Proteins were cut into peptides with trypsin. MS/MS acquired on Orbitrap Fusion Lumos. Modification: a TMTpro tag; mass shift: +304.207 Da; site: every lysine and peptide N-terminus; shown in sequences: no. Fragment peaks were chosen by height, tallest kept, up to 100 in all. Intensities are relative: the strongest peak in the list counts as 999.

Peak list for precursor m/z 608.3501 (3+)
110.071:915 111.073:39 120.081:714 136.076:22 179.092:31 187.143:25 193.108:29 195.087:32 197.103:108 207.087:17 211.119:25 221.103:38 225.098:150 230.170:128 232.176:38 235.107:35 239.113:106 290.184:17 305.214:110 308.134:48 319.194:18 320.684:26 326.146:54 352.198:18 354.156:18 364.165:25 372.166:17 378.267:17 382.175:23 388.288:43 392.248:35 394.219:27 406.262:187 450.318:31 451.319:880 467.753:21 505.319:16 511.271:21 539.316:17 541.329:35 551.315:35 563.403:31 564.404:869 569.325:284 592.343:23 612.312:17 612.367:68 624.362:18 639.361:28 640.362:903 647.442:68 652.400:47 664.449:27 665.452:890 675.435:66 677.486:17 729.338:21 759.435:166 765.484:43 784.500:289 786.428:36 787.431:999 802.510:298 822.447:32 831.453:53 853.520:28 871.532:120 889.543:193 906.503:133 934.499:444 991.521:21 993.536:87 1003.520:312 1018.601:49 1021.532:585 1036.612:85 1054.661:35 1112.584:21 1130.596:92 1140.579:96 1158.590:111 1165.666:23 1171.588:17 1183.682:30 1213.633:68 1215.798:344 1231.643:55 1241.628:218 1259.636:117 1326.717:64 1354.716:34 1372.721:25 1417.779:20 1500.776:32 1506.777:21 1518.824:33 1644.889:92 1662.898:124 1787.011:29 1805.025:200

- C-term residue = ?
  The residue is lysine (K).

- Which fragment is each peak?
    451.319 y1 +K
  564.404 y2 +I
  665.452 y3 +T
  802.510 y4 +H
  889.543 y5 +S
  1036.612 y6 +F
  1183.682 y7 +F
  592.343 y7^2+
  1417.779 y9 +YA
  406.262 b1 +T
  569.325 b2 +Y
  640.362 b3 +A
  787.431 b4 +F
  934.499 b5 +F
  1021.532 b6 +S
  1158.590 b7 +H
  1259.636 b8 +T
  1372.721 b9 +I
  647.442 y3-H2O
  784.500 y4-H2O
  871.532 y5-H2O
  1018.601 y6-H2O
  1165.666 y7-H2O
  551.315 b2-H2O
  1003.520 b6-H2O
  1140.579 b7-H2O
  1241.628 b8-H2O
  1354.716 b9-H2O
  378.267 a1
  541.329 a2
  612.367 a3
  759.435 a4
  906.503 a5
  993.536 a6
  1130.596 a7
  1231.643 a8
  197.103 int. SH-CO
  207.087 int. SH-H2O
  211.119 int. HT-CO
  221.103 int. HT-H2O
  225.098 int. SH
  235.107 int. YA
  239.113 int. HT
  308.134 int. SHT-H2O
  326.146 int. SHT
  352.198 int. HTI
  354.156 int. FSH-H2O
  372.166 int. FSH
  382.175 int. YAF
  110.071 immonium H
  120.081 immonium F
  136.076 immonium Y
  305.214 cleaved tag
  111.073 immonium H 13C

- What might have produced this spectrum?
  * TYAFFSHTIK - 0.99